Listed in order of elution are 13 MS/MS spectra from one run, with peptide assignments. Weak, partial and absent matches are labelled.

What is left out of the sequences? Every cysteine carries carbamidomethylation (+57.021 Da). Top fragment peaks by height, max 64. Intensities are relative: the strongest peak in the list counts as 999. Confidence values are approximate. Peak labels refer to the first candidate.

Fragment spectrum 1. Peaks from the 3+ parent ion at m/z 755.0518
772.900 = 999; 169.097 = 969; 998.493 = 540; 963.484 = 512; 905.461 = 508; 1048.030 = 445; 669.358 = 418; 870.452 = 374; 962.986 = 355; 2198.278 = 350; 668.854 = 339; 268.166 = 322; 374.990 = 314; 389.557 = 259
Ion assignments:
668.854 → y12++
772.900 → y14++
905.461 → y17++
962.986 → y18++
998.493 → y19++
1048.030 → y20++
169.097 → b2+
268.166 → b3+
669.358 → y12++ isotope
963.484 → y18++ isotope
Ranking:
1. PAVADAGHHAPARNPVAEQQAR | 0.90

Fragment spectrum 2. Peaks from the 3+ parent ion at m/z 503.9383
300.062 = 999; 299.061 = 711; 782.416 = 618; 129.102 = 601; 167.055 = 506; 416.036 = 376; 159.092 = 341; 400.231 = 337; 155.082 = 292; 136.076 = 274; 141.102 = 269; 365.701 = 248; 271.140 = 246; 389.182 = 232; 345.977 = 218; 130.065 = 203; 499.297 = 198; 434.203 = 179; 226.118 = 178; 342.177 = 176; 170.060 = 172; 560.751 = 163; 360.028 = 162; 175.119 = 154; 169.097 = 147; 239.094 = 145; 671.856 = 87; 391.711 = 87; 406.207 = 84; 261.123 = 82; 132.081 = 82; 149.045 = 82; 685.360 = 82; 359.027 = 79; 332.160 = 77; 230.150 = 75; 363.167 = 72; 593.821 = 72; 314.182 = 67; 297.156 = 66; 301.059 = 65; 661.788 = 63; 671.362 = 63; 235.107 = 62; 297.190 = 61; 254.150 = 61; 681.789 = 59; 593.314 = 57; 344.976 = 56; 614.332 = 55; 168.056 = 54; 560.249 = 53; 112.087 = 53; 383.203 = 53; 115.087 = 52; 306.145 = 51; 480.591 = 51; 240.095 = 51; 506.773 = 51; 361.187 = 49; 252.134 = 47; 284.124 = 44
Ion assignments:
175.119 → y1+
400.231 → y4+
499.297 → y5+
614.332 → y6+
685.360 → y7+
782.416 → y8+
391.711 → y8++
593.314 → y12++
671.362 → y14++
169.097 → b2+
226.118 → b3+
383.203 → y4-NH3+
141.102 → a2+
254.150 → int(PGV)
284.124 → int(PAD)
297.190 → int(KPA)
112.087 → imm R-NH3
593.821 → y12++ isotope
Ranking:
1. APGVSSTKPADVPAGR | 0.99

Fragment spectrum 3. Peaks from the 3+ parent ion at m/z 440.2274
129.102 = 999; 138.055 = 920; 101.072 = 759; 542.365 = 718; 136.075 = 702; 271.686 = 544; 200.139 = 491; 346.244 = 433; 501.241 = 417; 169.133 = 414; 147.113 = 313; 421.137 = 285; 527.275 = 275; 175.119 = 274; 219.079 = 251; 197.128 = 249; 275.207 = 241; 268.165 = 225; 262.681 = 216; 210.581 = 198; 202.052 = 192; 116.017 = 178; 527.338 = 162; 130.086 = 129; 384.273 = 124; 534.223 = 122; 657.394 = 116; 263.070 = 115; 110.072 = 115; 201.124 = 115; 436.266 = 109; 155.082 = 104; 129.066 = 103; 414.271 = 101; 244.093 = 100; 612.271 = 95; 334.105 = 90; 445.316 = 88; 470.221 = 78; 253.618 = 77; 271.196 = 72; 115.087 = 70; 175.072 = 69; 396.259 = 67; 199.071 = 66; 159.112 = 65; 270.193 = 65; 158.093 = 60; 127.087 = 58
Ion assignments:
147.113 → y1+
275.207 → y2+
346.244 → y3+
445.316 → y4+
542.365 → y5+
271.686 → y5++
657.394 → y6+
219.079 → b2+
334.105 → b3+
421.137 → b4+
534.223 → b5+
129.102 → y1-H2O+
130.086 → y1-NH3+
155.082 → b2-CH4SO+
470.221 → b5-CH4SO+
268.165 → int(PVA)
396.259 → int(PVAK)
101.072 → imm Q
Ranking:
1. AM[Oxidation]DSLQDPVAKK | 0.99

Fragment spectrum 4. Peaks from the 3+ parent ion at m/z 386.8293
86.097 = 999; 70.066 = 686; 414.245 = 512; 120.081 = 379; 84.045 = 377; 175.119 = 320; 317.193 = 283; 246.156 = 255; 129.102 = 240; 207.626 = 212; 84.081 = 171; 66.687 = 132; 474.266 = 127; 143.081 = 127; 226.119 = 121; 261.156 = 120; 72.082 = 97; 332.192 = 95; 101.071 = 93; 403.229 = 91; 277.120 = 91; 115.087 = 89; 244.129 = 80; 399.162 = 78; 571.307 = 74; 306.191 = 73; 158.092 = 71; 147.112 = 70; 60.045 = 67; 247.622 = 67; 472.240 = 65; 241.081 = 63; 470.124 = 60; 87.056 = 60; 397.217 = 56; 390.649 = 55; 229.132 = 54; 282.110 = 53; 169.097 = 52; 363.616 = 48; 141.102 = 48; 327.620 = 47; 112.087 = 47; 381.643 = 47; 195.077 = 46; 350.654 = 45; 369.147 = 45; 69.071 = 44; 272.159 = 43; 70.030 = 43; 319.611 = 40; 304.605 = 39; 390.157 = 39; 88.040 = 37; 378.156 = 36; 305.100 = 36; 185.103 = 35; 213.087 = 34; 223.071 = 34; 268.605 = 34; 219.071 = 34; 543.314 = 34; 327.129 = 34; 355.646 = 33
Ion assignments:
175.119 → y1+
246.156 → y2+
317.193 → y3+
414.245 → y4+
207.626 → y4++
277.120 → y5++
350.654 → y6++
158.092 → y1-NH3+
229.132 → y2-NH3+
397.217 → y4-NH3+
268.605 → y5-NH3++
399.162 → y7-NH3++
241.081 → b2-NH3+
327.129 → b3-H2O+
101.071 → a1+
115.087 → int(AA-CO)
141.102 → int(PA-CO)
143.081 → int(AA)
169.097 → int(PA)
60.045 → imm S
70.066 → imm P
84.045 → imm E-H2O
87.056 → imm N
112.087 → imm R-NH3
120.081 → imm F
Ranking:
1. QESNFDPAAR plus an aluminium ion in place of three protons (+23.958 Da), site not determined | 0.90

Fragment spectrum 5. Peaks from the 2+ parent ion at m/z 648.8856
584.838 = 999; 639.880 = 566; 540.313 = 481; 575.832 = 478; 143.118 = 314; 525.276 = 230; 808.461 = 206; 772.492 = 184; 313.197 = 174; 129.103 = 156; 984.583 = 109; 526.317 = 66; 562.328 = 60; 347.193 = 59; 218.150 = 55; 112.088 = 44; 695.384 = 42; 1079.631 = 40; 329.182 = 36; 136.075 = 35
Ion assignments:
218.150 → y2+
347.193 → y3+
772.492 → y7+
984.583 → y9+
313.197 → b3+
525.276 → b5+
695.384 → b7+
808.461 → b8+
1079.631 → b10+
540.313 → b10++
575.832 → b11++
329.182 → y3-H2O+
562.328 → y10-NH3++
129.103 → a2+
639.880 → p-H2O++
112.088 → imm R-NH3
Ranking:
1. GVRPDLGLK[Methyl]EAK | 0.85

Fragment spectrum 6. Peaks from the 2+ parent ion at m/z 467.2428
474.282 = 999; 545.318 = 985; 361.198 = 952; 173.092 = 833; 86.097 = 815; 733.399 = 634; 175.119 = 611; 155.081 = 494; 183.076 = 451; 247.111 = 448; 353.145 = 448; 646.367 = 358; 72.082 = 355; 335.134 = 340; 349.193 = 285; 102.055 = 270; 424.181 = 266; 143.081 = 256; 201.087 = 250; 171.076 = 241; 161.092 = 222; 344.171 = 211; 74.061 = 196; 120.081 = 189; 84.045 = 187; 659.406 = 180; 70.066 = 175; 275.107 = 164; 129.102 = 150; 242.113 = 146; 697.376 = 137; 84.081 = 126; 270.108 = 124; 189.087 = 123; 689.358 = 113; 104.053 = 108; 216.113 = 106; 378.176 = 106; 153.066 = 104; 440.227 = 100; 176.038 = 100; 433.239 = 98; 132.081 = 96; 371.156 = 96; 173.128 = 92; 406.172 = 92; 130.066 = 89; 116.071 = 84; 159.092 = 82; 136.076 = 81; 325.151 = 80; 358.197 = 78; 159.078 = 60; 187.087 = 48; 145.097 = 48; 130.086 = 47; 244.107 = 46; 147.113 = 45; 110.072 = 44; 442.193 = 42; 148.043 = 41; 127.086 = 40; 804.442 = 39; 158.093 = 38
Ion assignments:
175.119 → y1+
361.198 → y2+
474.282 → y3+
545.318 → y4+
646.367 → y5+
733.399 → y6+
804.442 → y7+
201.087 → b2+
158.093 → y1-NH3+
344.171 → y2-NH3+
358.197 → y6-H2O++
183.076 → b2-H2O+
270.108 → b3-H2O+
371.156 → b4-H2O+
442.193 → b5-H2O+
102.055 → a1+
173.092 → a2+
159.078 → int(AS)
161.092 → int(ST-CO)
171.076 → int(ST-H2O)
189.087 → int(ST)
74.061 → imm T
84.045 → imm E-H2O
86.097 → imm L/I
159.092 → imm W
Ranking:
1. EASTAIWR | 0.99

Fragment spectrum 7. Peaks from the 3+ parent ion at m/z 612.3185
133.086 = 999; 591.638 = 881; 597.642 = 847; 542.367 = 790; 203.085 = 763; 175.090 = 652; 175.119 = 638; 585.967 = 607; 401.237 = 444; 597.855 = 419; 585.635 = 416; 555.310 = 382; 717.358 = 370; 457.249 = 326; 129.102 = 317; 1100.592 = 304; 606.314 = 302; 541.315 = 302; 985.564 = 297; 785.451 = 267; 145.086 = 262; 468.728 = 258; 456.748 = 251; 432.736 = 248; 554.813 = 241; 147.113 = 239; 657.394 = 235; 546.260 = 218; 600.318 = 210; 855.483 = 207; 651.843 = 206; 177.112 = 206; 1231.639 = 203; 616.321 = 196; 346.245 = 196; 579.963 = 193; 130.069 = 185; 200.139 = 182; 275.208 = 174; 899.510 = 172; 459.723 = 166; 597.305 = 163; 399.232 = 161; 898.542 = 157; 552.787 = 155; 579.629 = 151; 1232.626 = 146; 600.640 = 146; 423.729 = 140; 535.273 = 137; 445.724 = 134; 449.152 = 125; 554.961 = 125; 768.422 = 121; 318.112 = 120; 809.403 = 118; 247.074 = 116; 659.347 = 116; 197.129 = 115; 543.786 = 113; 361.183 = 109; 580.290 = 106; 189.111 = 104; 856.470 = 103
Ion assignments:
175.119 → y1+
361.183 → y3+
399.232 → b3+
468.728 → b7++
459.723 → b7-H2O++
606.314 → p-H2O+++
Ranking:
1. EIRLERDPVITQADR, carrying an aluminium ion in place of three protons (+23.958 Da) at an undetermined site | 0.35

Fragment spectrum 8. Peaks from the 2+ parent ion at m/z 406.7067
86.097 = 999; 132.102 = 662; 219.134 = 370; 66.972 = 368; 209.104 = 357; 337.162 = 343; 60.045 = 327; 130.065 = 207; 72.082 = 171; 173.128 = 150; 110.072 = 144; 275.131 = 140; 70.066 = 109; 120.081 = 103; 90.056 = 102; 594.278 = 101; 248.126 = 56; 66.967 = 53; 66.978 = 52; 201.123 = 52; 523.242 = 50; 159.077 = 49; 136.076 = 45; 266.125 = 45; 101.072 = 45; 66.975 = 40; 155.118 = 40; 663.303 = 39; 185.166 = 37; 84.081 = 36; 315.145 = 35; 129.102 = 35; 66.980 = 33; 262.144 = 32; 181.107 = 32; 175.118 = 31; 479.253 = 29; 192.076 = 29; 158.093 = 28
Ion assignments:
132.102 → y1+
219.134 → y2+
209.104 → b2+
337.162 → b3+
523.242 → b4+
594.278 → b5+
201.123 → y2-H2O+
663.303 → b6-H2O+
181.107 → a2+
159.077 → int(AS)
266.125 → int(HQ)
315.145 → int(QW)
60.045 → imm S
86.097 → imm L/I
101.072 → imm Q
110.072 → imm H
Ranking:
1. AHQWASL | 0.98

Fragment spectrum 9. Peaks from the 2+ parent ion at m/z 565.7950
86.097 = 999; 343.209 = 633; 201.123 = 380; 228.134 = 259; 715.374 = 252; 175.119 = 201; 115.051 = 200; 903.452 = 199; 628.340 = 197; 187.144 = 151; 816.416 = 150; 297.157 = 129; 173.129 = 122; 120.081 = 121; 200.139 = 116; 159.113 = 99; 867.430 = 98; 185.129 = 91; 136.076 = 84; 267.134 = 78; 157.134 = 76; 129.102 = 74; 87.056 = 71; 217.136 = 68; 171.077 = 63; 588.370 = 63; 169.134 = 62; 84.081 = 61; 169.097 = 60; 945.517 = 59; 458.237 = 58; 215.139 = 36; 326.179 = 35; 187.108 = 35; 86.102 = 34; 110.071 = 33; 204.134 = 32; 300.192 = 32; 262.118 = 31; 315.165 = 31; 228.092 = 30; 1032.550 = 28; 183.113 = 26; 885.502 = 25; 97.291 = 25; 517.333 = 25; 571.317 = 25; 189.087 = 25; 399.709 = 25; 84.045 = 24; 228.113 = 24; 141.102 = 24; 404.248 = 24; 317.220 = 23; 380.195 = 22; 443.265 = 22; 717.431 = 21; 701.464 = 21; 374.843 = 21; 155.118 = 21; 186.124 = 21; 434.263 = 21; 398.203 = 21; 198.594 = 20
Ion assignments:
175.119 → y1+
343.209 → y3+
458.237 → y4+
571.317 → y5+
628.340 → y6+
715.374 → y7+
816.416 → y8+
903.452 → y9+
115.051 → b1+
228.134 → b2+
315.165 → b3+
326.179 → y3-NH3+
399.709 → y8-H2O++
297.157 → b3-H2O+
398.203 → b4-H2O+
867.430 → b9-H2O+
87.056 → a1+
200.139 → a2+
141.102 → int(PA-CO)
169.097 → int(PA)
171.077 → int(ST-H2O)
173.129 → int(LS-CO)
183.113 → int(LS-H2O)
189.087 → int(ST)
201.123 → int(LS)
86.097 → imm L/I
Ranking:
1. [Carbamyl]-ALSTSGLDPAR | 0.85

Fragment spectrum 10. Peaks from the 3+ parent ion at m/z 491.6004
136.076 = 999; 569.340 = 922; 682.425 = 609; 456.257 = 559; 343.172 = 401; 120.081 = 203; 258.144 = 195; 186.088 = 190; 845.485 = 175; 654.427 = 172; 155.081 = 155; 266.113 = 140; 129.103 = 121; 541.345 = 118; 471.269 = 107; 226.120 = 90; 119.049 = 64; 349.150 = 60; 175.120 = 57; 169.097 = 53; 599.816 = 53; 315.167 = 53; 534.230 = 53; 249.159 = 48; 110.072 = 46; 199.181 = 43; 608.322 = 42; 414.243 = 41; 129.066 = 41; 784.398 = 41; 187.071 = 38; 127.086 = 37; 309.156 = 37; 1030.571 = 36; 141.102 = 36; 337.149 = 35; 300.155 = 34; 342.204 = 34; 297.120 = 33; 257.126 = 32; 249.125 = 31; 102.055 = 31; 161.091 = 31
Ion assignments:
161.091 → y2+
258.144 → y3+
315.167 → y4+
343.172 → b3+
456.257 → b4+
569.340 → b5+
682.425 → b6+
845.485 → b7+
1030.571 → b9+
608.322 → b11++
414.243 → b7-H2O++
599.816 → b11-NH3++
541.345 → a5+
654.427 → a6+
127.086 → int(GP-CO)
141.102 → int(PA-CO)
155.081 → int(GP)
169.097 → int(PA)
186.088 → int(GQ)
187.071 → int(AD)
226.120 → int(GPA)
257.126 → int(QQ)
300.155 → int(ADI)
342.204 → int(DIL)
349.150 → int(YGQ)
136.076 → imm Y
Ranking:
1. RADILLYGQQGPAA | 0.99

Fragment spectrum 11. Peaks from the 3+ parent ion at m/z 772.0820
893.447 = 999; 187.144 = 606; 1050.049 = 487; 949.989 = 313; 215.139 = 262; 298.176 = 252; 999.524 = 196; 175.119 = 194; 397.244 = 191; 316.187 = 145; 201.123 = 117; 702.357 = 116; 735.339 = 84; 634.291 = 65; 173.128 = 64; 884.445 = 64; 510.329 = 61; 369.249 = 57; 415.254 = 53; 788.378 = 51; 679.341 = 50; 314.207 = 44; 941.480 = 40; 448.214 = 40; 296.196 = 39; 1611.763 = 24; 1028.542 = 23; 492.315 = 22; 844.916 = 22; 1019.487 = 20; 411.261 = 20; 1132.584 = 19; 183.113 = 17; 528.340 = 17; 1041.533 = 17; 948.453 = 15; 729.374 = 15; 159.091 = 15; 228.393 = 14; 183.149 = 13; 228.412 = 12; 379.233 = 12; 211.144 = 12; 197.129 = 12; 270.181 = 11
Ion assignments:
175.119 → y1+
448.214 → y4+
634.291 → y5+
735.339 → y6+
948.453 → y8+
1019.487 → y9+
1132.584 → y10+
702.357 → y12++
788.378 → y14++
844.916 → y15++
893.447 → y16++
949.989 → y17++
999.524 → y18++
1050.049 → y19++
215.139 → b2+
316.187 → b3+
415.254 → b4+
528.340 → b5+
884.445 → y16-H2O++
941.480 → y17-NH3++
1041.533 → y19-NH3++
197.129 → b2-H2O+
298.176 → b3-H2O+
397.244 → b4-H2O+
510.329 → b5-H2O+
187.144 → a2+
173.128 → int(TV-CO)
183.113 → int(TV-H2O)
183.149 → int(LP-CO)
201.123 → int(TV)
211.144 → int(LP)
296.196 → int(LTV-H2O)
314.207 → int(LTV)
411.261 → int(TVLP)
159.091 → imm W
Ranking:
1. TLTVLPLGDRDIANVTWASDR at M+1 | 0.99

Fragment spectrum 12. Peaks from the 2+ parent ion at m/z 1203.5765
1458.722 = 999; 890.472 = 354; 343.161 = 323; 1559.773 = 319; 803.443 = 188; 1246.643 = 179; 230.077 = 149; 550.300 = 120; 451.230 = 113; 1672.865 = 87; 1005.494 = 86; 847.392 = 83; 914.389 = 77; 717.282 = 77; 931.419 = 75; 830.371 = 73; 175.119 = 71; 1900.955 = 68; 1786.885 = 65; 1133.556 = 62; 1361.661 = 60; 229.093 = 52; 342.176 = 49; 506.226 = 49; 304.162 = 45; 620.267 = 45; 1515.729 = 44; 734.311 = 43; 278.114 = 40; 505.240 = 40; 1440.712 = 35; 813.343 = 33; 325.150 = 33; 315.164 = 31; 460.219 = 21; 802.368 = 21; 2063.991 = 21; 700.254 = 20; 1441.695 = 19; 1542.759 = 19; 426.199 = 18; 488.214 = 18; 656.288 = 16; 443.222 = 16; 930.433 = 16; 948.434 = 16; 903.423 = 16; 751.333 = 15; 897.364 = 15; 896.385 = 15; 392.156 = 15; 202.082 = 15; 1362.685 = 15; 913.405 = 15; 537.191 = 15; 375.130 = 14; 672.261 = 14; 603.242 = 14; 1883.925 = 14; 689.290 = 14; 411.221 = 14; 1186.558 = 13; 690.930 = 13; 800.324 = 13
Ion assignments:
175.119 → y1+
304.162 → y2+
451.230 → y3+
550.300 → y4+
803.443 → y7+
890.472 → y8+
1005.494 → y9+
1133.556 → y10+
1246.643 → y11+
1361.661 → y12+
1458.722 → y13+
1559.773 → y14+
1672.865 → y15+
1786.885 → y16+
1900.955 → y17+
2063.991 → y18+
230.077 → b2+
343.161 → b3+
506.226 → b4+
620.267 → b5+
734.311 → b6+
847.392 → b7+
948.434 → b8+
1440.712 → y13-H2O+
1441.695 → y13-NH3+
1542.759 → y14-NH3+
1883.925 → y17-NH3+
325.150 → b3-H2O+
488.214 → b4-H2O+
603.242 → b5-NH3+
717.282 → b6-NH3+
830.371 → b7-NH3+
930.433 → b8-H2O+
931.419 → b8-NH3+
202.082 → a2+
315.164 → a3+
229.093 → int(NN)
278.114 → int(YN)
342.176 → int(NNL)
392.156 → int(YNN)
443.222 → int(NNLT)
505.240 → int(LYNN)
656.288 → int(PDLQDS)
Ranking:
1. NDLYNNLTPDLQDSPGVVFER | 0.90

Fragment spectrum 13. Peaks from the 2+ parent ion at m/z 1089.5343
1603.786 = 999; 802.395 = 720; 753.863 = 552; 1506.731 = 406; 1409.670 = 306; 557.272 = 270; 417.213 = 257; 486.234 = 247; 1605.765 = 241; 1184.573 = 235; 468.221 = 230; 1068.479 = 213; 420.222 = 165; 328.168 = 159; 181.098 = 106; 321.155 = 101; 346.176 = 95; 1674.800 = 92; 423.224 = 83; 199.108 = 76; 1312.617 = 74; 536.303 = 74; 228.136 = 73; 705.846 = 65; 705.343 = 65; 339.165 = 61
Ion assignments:
423.224 → y3+
536.303 → y4+
1184.573 → y10+
1312.617 → y12+
1409.670 → y13+
705.343 → y13++
1506.731 → y14+
753.863 → y14++
1603.786 → y15+
802.395 → y15++
1674.800 → y16+
339.165 → b4-H2O+
486.234 → b5-H2O+
557.272 → b6-H2O+
228.136 → a3+
181.098 → int(PT-H2O)
199.108 → int(PT)
328.168 → int(PTF-H2O)
346.176 → int(PTF)
417.213 → int(APTF)
420.222 → int(PPPGA)
705.846 → y13++ isotope
Ranking:
1. SAPTFAPPPGAPMSFADIFEK | 0.90

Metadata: Material from Caulobacter vibrioides was analysed. Experimental condition: strain: NA1000 derivative; material: cells; extract: anti-FLAG co-immunoprecipitation after formaldehyde crosslinking. The protease here was trypsin. The instrument in this experiment was Q Exactive Plus; ions were fragmented by HCD.